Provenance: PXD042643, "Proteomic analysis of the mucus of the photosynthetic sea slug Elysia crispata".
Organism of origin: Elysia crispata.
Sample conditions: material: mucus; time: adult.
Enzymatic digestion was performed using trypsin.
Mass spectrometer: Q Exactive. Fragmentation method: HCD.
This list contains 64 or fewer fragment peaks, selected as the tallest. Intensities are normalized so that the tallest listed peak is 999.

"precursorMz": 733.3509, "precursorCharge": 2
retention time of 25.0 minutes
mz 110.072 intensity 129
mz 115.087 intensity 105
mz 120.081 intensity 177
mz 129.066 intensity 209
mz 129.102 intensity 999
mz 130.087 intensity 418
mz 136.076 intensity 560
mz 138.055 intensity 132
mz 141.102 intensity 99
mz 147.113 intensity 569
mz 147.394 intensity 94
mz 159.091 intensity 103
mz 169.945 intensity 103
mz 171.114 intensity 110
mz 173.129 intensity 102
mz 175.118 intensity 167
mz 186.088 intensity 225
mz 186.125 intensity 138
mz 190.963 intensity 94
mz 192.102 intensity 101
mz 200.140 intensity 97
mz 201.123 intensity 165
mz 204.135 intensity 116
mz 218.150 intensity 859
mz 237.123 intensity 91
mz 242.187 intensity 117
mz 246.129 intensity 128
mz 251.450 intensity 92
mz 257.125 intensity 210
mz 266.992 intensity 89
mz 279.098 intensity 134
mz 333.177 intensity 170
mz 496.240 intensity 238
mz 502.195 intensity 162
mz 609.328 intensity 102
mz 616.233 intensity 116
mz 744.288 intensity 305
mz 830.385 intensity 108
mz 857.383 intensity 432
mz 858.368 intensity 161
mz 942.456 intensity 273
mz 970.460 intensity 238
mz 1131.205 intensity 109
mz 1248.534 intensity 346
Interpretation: EYAYMKALYDAK [90%]
Monoisotopic mass: 1464.6959 Da
Mass error: -5.9 ppm
Bond coverage: 5 of 11
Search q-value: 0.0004
Protein match: Serine/threonine-protein kinase RIO2 (RRG08_028766, A0AAE0ZM90)
Residues: 162-173
Protein's organism: Elysia crispata
Precursor neutral mass: 1464.687 Da
Residues whose order the peaks leave open: E1-A7
Labelled peaks:
mz 110.072 intensity 129 "none"
mz 115.087 intensity 105 "none"
mz 120.081 intensity 177 "none"
mz 129.066 intensity 209 "none"
mz 129.102 intensity 999 "y(1)-H2O"
mz 130.087 intensity 418 "y(1)-NH3"
mz 136.076 intensity 560 "imm. Y"
mz 138.055 intensity 132 "none"
mz 141.102 intensity 99 "none"
mz 147.113 intensity 569 "y(1)"
mz 147.394 intensity 94 "none"
mz 159.091 intensity 103 "none"
mz 169.945 intensity 103 "none"
mz 171.114 intensity 110 "none"
mz 173.129 intensity 102 "none"
mz 175.118 intensity 167 "none"
mz 186.088 intensity 225 "none"
mz 186.125 intensity 138 "none"
mz 190.963 intensity 94 "none"
mz 192.102 intensity 101 "none"
mz 200.140 intensity 97 "y(2)-H2O"
mz 201.123 intensity 165 "y(2)-NH3"
mz 204.135 intensity 116 "none"
mz 218.150 intensity 859 "y(2)"
mz 237.123 intensity 91 "none"
mz 242.187 intensity 117 "none"
mz 246.129 intensity 128 "none"
mz 251.450 intensity 92 "none"
mz 257.125 intensity 210 "none"
mz 266.992 intensity 89 "none"
mz 279.098 intensity 134 "none"
mz 333.177 intensity 170 "y(3)"
mz 496.240 intensity 238 "y(4)"
mz 502.195 intensity 162 "none"
mz 609.328 intensity 102 "y(5)"
mz 616.233 intensity 116 "none"
mz 744.288 intensity 305 "none"
mz 830.385 intensity 108 "none"
mz 857.383 intensity 432 "b(7)"
mz 858.368 intensity 161 "none"
mz 942.456 intensity 273 "none"
mz 970.460 intensity 238 "none"
mz 1131.205 intensity 109 "none"
mz 1248.534 intensity 346 "none"